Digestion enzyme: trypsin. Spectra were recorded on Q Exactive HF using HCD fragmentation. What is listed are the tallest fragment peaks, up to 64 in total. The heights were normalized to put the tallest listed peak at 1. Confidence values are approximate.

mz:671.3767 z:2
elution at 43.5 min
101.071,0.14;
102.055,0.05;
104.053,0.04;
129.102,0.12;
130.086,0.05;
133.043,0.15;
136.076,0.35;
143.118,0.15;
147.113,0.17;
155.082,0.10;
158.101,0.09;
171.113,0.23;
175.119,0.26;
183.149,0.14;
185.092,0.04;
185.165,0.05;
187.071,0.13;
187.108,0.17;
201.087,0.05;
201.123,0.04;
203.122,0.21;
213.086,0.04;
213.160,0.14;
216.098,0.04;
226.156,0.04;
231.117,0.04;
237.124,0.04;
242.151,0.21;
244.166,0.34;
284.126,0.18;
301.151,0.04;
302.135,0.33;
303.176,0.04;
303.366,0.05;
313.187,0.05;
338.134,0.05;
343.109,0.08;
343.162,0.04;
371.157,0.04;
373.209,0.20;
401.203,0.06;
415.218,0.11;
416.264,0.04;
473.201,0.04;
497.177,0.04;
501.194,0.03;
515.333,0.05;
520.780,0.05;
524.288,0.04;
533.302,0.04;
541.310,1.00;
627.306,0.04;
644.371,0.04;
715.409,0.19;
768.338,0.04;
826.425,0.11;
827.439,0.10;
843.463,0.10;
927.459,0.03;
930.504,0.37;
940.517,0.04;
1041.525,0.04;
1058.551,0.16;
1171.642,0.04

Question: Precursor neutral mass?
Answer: 1340.739 Da. Working: subtract the proton mass 1.00728 from the m/z, then multiply by 2.

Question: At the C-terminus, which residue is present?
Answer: Residue: arginine (R).

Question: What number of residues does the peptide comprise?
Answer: Residue count: 12.

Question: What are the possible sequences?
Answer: {"VALQSQAEVLQR": "confident, 99%"}

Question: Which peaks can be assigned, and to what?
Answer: 930.504 y8 | 175.119 y1 | 171.113 b2 | 715.409 y6 | 1058.551 y9 | 143.118 a2 | 101.071 Q immonium | 827.439 b8 | 843.463 y7 | 515.333 y4 | 102.055 E immonium | 313.187 int ALQ | 520.780 y9-18^2+ | 644.371 y5 | 416.264 y3 | 1041.525 y9-17 | 303.176 y2 | 1171.642 y10

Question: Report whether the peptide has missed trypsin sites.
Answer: Count: 0.

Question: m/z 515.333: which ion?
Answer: mz=515.333; ion=y4; description=the last 4 residues (VLQR), charge 1+

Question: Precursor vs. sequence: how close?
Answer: Theory gives m/z 671.3779; the error is then -1.8 ppm.